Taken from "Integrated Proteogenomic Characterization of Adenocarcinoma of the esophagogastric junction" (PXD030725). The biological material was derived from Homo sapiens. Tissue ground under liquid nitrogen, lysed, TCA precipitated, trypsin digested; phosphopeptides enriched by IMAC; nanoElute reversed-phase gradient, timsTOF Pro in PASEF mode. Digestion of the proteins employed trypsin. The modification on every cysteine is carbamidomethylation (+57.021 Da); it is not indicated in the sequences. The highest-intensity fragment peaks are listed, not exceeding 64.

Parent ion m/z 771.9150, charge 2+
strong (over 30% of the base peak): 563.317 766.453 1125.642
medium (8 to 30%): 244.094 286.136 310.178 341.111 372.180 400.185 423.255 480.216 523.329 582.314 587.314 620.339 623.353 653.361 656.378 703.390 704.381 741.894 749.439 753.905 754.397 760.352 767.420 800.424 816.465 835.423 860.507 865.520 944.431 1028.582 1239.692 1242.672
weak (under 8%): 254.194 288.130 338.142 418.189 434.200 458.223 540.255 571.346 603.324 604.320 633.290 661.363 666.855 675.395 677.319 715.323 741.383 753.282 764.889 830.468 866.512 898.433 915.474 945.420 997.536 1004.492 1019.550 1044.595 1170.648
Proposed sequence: TTTNPYVLMVLYK
ID confidence: 0.99
Mods: none
Chemical formula: C72H115N15O20S
Theoretical neutral mass: 1541.8164 Da
Error: -0.6 ppm
Cleavages seen: 8 of 12
Residues whose order the peaks leave open: M9-V10, Y12-K13
Peak identities: 286.14 b3-H2O | 310.18 y2 | 400.19 b4-H2O | 418.19 b4 | 423.26 y3 | 563.32 y9^2+ | 620.34 y10^2+ | 653.36 y5 | 749.44 y6-NH3 | 760.35 b7-NH3 | 766.45 y6 | 865.52 y7 | 1004.49 b9-NH3 | 1028.58 y8 | 1125.64 y9 | 1239.69 y10